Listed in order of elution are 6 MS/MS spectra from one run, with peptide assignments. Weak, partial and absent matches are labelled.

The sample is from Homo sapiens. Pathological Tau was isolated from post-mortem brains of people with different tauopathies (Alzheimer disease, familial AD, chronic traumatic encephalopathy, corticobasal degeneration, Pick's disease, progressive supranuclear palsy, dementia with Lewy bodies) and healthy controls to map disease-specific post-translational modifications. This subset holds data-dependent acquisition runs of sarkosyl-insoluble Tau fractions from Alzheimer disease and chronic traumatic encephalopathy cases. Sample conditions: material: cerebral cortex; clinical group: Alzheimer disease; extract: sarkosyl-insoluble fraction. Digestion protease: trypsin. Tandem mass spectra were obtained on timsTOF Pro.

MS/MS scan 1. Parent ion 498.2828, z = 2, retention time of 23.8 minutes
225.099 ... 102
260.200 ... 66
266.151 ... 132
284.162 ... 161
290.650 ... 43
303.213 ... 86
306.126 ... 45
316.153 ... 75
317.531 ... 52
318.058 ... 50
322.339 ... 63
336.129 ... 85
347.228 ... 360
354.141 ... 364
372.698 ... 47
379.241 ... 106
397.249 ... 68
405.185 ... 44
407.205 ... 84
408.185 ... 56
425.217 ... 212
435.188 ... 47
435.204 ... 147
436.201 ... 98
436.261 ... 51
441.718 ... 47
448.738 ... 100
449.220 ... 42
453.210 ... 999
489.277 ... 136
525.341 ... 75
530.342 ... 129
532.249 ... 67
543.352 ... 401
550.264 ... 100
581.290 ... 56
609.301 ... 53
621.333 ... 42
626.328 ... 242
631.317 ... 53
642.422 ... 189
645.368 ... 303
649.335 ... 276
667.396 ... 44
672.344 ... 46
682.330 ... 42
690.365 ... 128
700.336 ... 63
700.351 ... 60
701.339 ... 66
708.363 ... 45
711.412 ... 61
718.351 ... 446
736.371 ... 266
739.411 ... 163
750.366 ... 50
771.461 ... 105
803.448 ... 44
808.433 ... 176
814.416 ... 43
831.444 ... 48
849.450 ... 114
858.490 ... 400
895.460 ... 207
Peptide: HSEVPVSLK
Match probability: 99%
Other candidates: none in contention
Calculated monoisotopic mass: 994.5447 Da | Precursor mass error: +6.3 ppm | Explained intensity: 64% | Cleavage: one end was not made by the enzyme
Identified fragments:
m/z 453.210: b4
m/z 718.351: b7-H2O
m/z 543.352: y5
m/z 858.490: y8
m/z 354.141: b3
m/z 347.228: y3
m/z 649.335: b6
m/z 736.371: b7
m/z 425.217: a4
m/z 642.422: y6
m/z 284.162: int(PVS)
m/z 435.204: b4-H2O
m/z 489.277: p-H2O++
m/z 266.151: int(PVS-H2O)
m/z 849.450: b8
m/z 771.461: y7
m/z 225.099: b2
m/z 550.264: b5
m/z 336.129: b3-H2O
m/z 525.341: y5-H2O
m/z 316.153: int(SEV)
m/z 397.249: int(PVSL)
m/z 532.249: b5-H2O
m/z 260.200: y2
m/z 631.317: b6-H2O
m/z 831.444: b8-H2O
m/z 621.333: a6

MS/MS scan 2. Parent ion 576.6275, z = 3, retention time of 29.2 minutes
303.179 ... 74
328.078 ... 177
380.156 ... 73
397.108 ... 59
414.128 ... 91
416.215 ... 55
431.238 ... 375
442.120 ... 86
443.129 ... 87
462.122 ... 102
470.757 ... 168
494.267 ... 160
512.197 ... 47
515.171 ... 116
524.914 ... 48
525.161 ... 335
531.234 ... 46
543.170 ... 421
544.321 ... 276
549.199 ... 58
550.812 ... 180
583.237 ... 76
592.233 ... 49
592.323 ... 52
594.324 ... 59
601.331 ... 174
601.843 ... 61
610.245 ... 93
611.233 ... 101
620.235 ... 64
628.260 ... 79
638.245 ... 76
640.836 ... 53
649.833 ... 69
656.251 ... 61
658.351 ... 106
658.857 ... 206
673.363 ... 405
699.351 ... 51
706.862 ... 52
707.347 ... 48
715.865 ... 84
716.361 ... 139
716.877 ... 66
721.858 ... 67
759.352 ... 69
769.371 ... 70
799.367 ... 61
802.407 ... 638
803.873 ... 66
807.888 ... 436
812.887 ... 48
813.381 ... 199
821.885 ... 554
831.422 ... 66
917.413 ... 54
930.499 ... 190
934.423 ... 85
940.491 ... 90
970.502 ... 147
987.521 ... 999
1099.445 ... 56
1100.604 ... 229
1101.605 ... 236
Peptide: LS[-18.0106]DDNTIGKEEIQQR
Match probability: 30%
Other candidates: LSDD[-18.0106]NTIGKEEIQQR [30%]; LSD[-18.0106]DNTIGKEEIQQR [30%]
The peaks do not settle the modification site.
Identified fragments under the best match:
m/z 987.521: y8
m/z 802.407: y6
m/z 807.888: y14++
m/z 673.363: y5
m/z 431.238: y3
m/z 544.321: y4
m/z 1101.605: y9 M+1
m/z 1100.604: y9
m/z 930.499: y7
m/z 550.812: y9++
m/z 601.331: y10++
m/z 494.267: y8++
m/z 970.502: y8-NH3
m/z 716.361: y12++ M+1
m/z 658.351: y11++
m/z 611.233: b6-NH3
m/z 610.245: b6-H2O
m/z 414.128: int(S[-18.0106]DDN)
m/z 715.865: y12++
m/z 628.260: b6
m/z 303.179: y2
m/z 649.833: y11-NH3++
m/z 799.367: y14-NH3++
m/z 592.323: y10-H2O++
m/z 706.862: y12-H2O++
m/z 707.347: y12-NH3++

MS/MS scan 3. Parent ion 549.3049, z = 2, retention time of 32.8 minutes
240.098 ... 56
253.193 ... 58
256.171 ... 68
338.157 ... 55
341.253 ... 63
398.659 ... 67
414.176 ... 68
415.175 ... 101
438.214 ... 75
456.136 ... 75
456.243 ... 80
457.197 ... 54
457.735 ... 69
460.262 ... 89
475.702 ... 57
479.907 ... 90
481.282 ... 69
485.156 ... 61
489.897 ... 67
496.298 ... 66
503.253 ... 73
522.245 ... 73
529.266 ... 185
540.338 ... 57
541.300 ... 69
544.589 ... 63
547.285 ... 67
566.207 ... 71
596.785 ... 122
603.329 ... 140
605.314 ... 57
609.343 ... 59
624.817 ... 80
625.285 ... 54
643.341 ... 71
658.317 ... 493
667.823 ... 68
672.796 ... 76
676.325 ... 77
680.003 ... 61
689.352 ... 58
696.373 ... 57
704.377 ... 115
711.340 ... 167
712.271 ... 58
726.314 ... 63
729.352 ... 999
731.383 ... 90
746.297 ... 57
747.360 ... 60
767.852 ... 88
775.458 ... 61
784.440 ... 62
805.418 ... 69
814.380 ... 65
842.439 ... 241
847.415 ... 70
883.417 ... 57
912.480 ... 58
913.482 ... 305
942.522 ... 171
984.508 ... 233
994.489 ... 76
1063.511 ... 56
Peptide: no reliable match

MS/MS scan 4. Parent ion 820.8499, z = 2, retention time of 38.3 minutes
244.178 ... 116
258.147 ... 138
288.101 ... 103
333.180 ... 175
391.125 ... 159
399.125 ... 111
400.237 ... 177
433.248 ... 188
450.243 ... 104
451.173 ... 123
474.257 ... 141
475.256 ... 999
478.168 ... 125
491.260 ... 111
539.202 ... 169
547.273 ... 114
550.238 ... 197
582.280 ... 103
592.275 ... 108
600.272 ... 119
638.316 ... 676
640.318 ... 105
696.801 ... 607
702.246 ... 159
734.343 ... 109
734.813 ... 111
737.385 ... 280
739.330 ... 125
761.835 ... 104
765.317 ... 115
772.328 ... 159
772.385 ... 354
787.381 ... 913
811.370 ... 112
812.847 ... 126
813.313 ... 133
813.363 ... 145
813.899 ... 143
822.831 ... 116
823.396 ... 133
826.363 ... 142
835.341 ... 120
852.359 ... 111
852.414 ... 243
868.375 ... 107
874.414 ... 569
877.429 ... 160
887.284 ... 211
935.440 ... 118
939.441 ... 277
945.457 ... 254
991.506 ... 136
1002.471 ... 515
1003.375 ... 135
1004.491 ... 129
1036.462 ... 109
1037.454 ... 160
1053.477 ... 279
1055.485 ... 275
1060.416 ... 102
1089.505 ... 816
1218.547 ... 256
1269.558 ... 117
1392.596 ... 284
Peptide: [+26.0157]-M[+15.9949]NGDQNSDVYAQEK
Match probability: 80%
Other candidates: none in contention
Identified fragments:
m/z 475.256: y4
m/z 638.316: y5
m/z 737.385: y6
m/z 1053.477: y9
m/z 939.441: y8
m/z 852.414: y7
m/z 887.284: b8-NH3
m/z 702.246: b6
m/z 258.147: y2-H2O
m/z 1003.375: b9
m/z 1036.462: y9-NH3
m/z 288.101: b2
m/z 582.280: y10-H2O++

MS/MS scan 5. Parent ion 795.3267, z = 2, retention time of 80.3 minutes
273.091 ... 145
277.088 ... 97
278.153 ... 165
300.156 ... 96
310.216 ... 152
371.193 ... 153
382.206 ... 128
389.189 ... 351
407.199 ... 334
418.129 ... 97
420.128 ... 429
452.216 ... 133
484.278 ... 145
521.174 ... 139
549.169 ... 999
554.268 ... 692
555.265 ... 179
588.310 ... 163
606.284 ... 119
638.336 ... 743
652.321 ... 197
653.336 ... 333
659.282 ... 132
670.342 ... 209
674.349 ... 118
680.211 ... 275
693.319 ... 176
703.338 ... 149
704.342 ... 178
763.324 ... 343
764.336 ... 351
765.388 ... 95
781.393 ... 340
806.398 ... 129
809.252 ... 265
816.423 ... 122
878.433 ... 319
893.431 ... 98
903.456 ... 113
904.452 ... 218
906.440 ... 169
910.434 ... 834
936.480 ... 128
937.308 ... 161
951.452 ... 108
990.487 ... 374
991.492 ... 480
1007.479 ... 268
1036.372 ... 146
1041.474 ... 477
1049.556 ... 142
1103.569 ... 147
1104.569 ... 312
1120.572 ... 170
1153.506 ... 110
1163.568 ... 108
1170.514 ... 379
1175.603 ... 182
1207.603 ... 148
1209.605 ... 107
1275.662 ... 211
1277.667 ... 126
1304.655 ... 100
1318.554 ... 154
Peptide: [+27.9949]-MEMEMEQVFEMK
Match probability: 90%
Other candidates: none in contention
Calculated monoisotopic mass: 1588.6282 Da | Precursor mass error: +6.7 ppm | Explained intensity: 42%
Identified fragments:
m/z 549.169: b4
m/z 910.434: y7
m/z 554.268: y4
m/z 1041.474: y8
m/z 420.128: b3
m/z 1170.514: y9
m/z 389.189: y3-H2O
m/z 781.393: y6
m/z 407.199: y3
m/z 653.336: y5
m/z 680.211: b5
m/z 809.252: b6
m/z 278.153: y2
m/z 937.308: b7
m/z 1036.372: b8
m/z 521.174: a4
m/z 1153.506: y9-NH3

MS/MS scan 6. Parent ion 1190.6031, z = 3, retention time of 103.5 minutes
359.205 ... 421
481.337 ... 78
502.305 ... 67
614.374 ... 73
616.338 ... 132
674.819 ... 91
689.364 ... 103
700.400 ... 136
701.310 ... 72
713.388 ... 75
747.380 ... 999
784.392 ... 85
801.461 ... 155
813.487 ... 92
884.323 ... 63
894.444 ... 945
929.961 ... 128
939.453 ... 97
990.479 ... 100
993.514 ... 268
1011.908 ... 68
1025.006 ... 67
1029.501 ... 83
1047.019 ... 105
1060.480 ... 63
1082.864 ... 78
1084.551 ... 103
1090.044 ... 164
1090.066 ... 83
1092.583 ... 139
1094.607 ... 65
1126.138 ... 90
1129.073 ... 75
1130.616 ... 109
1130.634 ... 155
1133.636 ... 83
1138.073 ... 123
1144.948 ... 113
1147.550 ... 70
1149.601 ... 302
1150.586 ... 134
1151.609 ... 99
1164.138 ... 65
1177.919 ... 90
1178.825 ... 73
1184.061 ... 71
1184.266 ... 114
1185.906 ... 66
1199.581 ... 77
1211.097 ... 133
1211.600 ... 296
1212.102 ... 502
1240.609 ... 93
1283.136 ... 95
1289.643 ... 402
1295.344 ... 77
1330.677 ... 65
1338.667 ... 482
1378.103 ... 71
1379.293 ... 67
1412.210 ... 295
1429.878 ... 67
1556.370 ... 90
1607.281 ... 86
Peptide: YRC[+71.0371]ELIN[+0.9840]GIEDESVALTLSLEGVVFPYQPSR
Match probability: 70%
Other candidates: none in contention
Identified fragments:
m/z 747.380: y6
m/z 894.444: y7
m/z 1212.102: b21++ M+2
m/z 1338.667: b24++
m/z 359.205: y3
m/z 1149.601: y10
m/z 1211.600: b21++ M+1
m/z 1412.210: b25++
m/z 993.514: y8
m/z 1090.044: b19++
m/z 1092.583: y9
m/z 1211.097: b21++
m/z 1138.073: b20-NH3++
m/z 939.453: b16++